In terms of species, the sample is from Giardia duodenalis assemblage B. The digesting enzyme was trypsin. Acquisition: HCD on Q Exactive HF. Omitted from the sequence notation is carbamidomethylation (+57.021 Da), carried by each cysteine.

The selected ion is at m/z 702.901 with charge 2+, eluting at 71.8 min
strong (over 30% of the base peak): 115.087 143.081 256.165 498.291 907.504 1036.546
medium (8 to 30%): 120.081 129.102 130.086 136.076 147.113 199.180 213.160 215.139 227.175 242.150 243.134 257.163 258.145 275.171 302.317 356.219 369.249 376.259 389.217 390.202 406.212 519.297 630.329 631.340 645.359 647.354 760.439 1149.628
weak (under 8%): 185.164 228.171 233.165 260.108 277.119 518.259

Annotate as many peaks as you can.
147.113 is y_1, 275.171 is y_2, 406.212 is y_3, 519.297 is y_4, 647.354 is y_5, 760.439 is y_6, 907.504 is y_7, 1036.546 is y_8, 1149.628 is y_9, 143.081 is b_1, 256.165 is b_2, 369.249 is b_3, 498.291 is b_4, 645.359 is b_5, 129.102 is y_1-18, 130.086 is y_1-17, 258.145 is y_2-17, 630.329 is y_5-17, 115.087 is a_1, 228.171 is a_2, 199.180 is int. II-28, 215.139 is int. IE-28, 227.175 is int. II, 242.150 is int. LQ, 243.134 is int. IE, 260.108 is int. MQ, 277.119 is int. EF, 356.219 is int. IIE, 389.217 is int. FLQ, 390.202 is int. IEF, 518.259 is int. EFLQ, 120.081 is imm(F)

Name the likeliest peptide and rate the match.
1. (carb)-VIIEFLQLMQK (probable)

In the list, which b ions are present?
b1, b2, b3, b4 and b5.

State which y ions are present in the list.
y1, y2, y3, y4, y5, y6, y7, y8 and y9.

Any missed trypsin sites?
There are none.